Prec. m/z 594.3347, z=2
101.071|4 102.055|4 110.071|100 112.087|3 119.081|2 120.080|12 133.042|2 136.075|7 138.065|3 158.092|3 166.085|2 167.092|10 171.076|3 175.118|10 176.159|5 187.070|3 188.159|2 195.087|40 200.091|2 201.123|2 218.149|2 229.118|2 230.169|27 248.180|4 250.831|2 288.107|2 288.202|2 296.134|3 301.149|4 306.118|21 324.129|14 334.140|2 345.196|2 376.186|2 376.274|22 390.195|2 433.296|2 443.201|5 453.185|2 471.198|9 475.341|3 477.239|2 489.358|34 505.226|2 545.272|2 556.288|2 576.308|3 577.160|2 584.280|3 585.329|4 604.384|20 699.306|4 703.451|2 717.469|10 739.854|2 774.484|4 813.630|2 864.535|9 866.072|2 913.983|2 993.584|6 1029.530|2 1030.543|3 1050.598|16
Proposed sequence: HGEFIDLK[+229.1629] [very strong]
Mass error: -0.1 ppm
Share of listed intensity explained: 80%
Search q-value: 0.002
From protein: thioredoxin-dependent peroxiredoxin (NEMVEDRAFT_v1g198315, A7RK73)
Interpreted peaks: 376.274 y1, 489.358 y2, 604.384 y3, 717.469 y4, 864.535 y5, 993.584 y6, 1050.598 y7, 195.087 b2, 324.129 b3, 471.198 b4, 584.280 b5, 699.306 b6, 306.118 b3-18, 453.185 b4-18, 167.092 a2, 296.134 a3, 443.201 a4, 556.288 a5, 585.329 precursor-18(2+), 187.070 int. GE, 201.123 int. ID-28, 229.118 int. ID, 334.140 int. GEF, 376.186 int. FID, 505.226 int. EFID, 102.055 imm. E, 110.071 imm. H, 120.080 imm. F, 230.169 cleaved tag

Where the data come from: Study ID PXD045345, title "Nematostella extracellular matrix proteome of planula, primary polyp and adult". The sample under study is from Nematostella vectensis. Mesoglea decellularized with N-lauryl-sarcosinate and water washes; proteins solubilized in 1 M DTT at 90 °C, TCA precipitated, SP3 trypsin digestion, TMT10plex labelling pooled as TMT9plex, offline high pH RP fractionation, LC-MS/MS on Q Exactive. Experimental condition: material: decellularized mesoglea (extracellular matrix). Proteolysis was carried out with trypsin. Source instrument: Q Exactive.